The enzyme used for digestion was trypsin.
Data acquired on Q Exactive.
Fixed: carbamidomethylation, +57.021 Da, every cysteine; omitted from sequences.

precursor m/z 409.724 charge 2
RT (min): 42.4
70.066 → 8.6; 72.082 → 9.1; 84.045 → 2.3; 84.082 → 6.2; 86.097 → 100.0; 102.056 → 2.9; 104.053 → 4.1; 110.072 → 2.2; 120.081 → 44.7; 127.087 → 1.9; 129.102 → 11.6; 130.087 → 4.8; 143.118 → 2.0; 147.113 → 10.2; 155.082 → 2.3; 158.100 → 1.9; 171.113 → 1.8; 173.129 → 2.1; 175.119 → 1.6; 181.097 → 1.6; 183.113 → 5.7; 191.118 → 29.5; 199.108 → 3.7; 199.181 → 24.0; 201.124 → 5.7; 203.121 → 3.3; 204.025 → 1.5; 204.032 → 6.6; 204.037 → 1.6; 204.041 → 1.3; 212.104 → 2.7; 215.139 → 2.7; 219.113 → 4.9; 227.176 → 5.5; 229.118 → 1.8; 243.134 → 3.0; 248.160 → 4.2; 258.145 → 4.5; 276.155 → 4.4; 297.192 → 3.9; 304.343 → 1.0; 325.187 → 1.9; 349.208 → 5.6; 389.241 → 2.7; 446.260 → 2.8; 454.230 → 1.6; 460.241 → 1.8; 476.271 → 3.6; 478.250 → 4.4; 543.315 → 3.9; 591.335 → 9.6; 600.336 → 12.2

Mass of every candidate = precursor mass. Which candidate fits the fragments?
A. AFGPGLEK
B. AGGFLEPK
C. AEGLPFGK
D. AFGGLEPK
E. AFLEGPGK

AFGPGLEK, labeled A.

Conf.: 99%
Peak identities:
- immonium L/I, 86.097
- immonium F, 120.081
- a2+, 191.118
- y6+, 600.336
- y1-H2O+, 129.102
- y1+, 147.113
- immonium P, 70.066
- immonium K-NH3, 84.082
- b2+, 219.113
- y1-NH3+, 130.087
- y2-H2O+, 258.145
- y2+, 276.155
- y5+, 543.315
- internal-LE, 243.134
- immonium E, 102.056
- y4+, 446.260
- internal-GPG, 212.104
- y3+, 389.241
- internal-LE-CO, 215.139
- internal-GP, 155.082
- immonium E-H2O, 84.045
- internal-GL-CO, 143.118
- internal-GP-CO, 127.087
- internal-GPGL, 325.187
- internal-GL, 171.113